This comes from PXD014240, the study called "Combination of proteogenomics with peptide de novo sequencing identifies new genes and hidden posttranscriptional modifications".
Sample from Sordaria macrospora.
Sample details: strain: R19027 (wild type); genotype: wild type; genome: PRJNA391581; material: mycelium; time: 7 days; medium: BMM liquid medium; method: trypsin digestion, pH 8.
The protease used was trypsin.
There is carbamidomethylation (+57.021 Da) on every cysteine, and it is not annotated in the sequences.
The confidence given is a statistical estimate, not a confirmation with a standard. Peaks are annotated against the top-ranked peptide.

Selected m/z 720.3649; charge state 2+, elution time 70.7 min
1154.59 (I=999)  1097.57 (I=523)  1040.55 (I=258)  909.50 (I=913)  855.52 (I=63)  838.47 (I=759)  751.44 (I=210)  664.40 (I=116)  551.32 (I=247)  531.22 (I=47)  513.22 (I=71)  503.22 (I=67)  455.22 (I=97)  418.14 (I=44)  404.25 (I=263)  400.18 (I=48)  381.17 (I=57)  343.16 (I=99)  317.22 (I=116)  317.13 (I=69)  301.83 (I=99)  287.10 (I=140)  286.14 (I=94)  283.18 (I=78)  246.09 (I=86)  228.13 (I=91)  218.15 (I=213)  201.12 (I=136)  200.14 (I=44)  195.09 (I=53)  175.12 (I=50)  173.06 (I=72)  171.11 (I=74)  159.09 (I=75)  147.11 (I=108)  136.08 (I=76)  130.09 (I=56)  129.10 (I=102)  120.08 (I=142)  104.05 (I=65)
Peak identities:
147.11  y_1 +K
218.15  y_2 +A
317.22  y_3 +V
404.25  y_4 +S
551.32  y_5 +F
664.40  y_6 +L
751.44  y_7 +S
838.47  y_8 +S
909.50  y_9 +A
1040.55  y_10 +M
1097.57  y_11 +G
1154.59  y_12 +G
173.06  b_2 +GD
286.14  b_3 +I
343.16  b_4 +G
400.18  b_5 +G
531.22  b_6 +M
129.10  y_1-H2O
130.09  y_1-NH3
200.14  y_2-H2O
201.12  y_2-NH3
503.22  a_6
171.11  internal IG
228.13  internal IGG
246.09  internal GGM
317.13  internal GGMA
104.05  imm(M)
120.08  imm(F)
Sequence: GDIGGMASSLFSVAK, very strong
Mods: none; Elemental formula: C62H102N16O21S; Bonds covered: 13 of 14; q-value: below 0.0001; Organism: Sordaria macrospora; Neutral mass: 1438.715 Da; Order not fixed by the main ion series: G1-D2